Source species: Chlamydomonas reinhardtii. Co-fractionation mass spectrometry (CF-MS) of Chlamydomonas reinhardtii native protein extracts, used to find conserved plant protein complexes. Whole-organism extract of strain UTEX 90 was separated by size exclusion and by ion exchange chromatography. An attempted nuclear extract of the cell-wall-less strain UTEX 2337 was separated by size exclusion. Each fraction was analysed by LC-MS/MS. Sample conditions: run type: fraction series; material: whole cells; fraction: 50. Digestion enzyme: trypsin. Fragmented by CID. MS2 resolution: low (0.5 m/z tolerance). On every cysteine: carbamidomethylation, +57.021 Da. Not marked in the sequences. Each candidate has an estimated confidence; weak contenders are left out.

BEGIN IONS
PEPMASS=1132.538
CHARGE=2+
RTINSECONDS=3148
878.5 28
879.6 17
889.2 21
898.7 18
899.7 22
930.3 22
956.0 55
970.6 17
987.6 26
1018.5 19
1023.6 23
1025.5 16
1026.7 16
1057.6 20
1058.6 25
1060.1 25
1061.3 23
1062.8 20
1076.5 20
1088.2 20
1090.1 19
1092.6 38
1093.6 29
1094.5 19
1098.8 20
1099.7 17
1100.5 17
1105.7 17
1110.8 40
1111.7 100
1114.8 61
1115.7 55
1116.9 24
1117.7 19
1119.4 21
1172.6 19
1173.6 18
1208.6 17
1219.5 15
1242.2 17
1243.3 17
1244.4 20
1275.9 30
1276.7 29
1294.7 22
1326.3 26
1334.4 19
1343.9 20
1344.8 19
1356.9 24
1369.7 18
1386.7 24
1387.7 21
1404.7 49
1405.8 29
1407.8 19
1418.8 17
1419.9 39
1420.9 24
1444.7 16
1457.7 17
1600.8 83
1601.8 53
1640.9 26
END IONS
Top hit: HGQAVSNYLSDTLGPDEWFK (90%)
Modifications: none
Molecular formula: C102H146N26O33
Calculated mass: 2263.0546 Da
Matched intensity: 16%
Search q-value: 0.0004
Protein: Phosphoglycerate mutase (CHLRE_06g293150v5, A0A2K3DQE1)
Protein's organism: Chlamydomonas reinhardtii
Precursor neutral mass: 2263.061 Da
Residues the ladder does not order: H1-Y8, T12-L13, G14-K20
Peaks accounted for: 878.5: y7; 879.6: y7 13C; 970.6: b9; 1057.6: b10; 1092.6: y9; 1093.6: y9 13C; 1172.6: b11; 1294.7: y11; 1369.7: b13-NH3; 1386.7: b13; 1387.7: b13 13C; 1407.8: y12